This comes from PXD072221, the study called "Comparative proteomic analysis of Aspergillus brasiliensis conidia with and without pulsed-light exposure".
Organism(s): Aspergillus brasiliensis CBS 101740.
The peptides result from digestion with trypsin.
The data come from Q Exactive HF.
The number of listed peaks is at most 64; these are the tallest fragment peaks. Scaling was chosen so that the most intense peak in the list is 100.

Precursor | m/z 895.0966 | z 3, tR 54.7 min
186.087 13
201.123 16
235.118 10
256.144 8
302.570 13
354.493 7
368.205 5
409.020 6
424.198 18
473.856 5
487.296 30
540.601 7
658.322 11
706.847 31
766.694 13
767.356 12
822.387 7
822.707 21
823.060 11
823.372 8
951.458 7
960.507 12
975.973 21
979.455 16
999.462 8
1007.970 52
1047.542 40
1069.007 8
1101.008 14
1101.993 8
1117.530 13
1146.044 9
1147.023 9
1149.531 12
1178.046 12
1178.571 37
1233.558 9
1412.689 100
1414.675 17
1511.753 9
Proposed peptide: TVQGPWGGGNAM[Oxidation]VPHMSGTSIDAQIR (prob. 0.99)
Modified residues: oxidation on M12 | Molecular formula: C113H179N35O37S2 | Theoretical neutral mass: 2682.2643 Da | Matched intensity: 75% | Cleavages seen: 13 of 25 | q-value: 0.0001 | Taxon: Aspergillus brasiliensis
Fragment ions: {"internal-QG": 186.087, "b_2": 201.123, "internal-PH": 235.118, "y_4": 487.296, "y_12++": 658.322, "y_13++": 706.847, "b_9-H2O": 822.387, "b_9-NH3": 823.372, "y_9": 960.507, "y_20-CH4SO++": 975.973, "y_19++": 979.455, "y_20-NH3++": 999.462, "y_20++": 1007.970, "y_10": 1047.542, "y_21-CH4SO++": 1069.007, "y_21++": 1101.008, "y_22-CH4SO++": 1117.530, "y_23-CH4SO++": 1146.044, "y_22++": 1149.531, "y_23++": 1178.046, "y_11": 1178.571, "y_24-NH3++": 1233.558, "y_13": 1412.689, "y_14": 1511.753}